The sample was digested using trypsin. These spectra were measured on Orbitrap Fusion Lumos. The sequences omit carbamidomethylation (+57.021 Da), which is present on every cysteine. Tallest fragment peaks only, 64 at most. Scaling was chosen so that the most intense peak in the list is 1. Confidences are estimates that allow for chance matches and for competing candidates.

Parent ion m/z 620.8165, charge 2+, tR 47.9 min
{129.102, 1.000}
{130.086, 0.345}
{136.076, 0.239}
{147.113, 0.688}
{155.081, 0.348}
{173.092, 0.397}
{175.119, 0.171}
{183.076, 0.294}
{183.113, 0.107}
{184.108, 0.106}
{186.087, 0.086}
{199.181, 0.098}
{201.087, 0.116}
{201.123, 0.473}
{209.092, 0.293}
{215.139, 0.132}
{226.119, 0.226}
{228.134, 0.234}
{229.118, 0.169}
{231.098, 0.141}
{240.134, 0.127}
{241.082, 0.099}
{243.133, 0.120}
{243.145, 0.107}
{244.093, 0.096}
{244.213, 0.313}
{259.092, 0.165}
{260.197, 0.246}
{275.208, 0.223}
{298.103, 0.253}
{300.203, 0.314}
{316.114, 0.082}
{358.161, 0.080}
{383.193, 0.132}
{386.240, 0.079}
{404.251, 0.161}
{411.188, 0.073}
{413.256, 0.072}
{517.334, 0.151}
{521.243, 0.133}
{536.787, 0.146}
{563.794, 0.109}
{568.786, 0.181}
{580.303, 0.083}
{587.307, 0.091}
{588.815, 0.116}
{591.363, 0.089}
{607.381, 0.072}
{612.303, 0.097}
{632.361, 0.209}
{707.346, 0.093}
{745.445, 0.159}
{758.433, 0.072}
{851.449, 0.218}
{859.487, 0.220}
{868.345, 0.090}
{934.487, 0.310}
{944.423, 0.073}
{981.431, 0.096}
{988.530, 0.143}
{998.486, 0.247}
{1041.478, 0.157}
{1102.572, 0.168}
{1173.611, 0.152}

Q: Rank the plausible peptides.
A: NKM(ox)DEFSIIK
Conf.: very strong

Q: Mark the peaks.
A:
* 129.102 = y1-H2O+
* 130.086 = y1-NH3+
* 147.113 = y1+
* 226.119 = b2-NH3+
* 243.145 = b2+
* 260.197 = y2+
* 563.794 = y9++
* 588.815 = p-CH4SO++
* 607.381 = y5+
* 612.303 = p-NH3++
* 851.449 = y7+
* 868.345 = b7+
* 934.487 = y8-CH4SO+
* 981.431 = b8+
* 998.486 = y8+
Likely also present: EADLEEANENLDIEKK/3 at m/z 620.63, with b2+ 201.087, y2+ 275.208, b3+ 316.114, y3+ 404.251, y4+ 517.334, y5+ 632.361, y6+ 745.445, y7+ 859.487, y8+ 988.530, y9+ 1102.572, y10+ 1173.611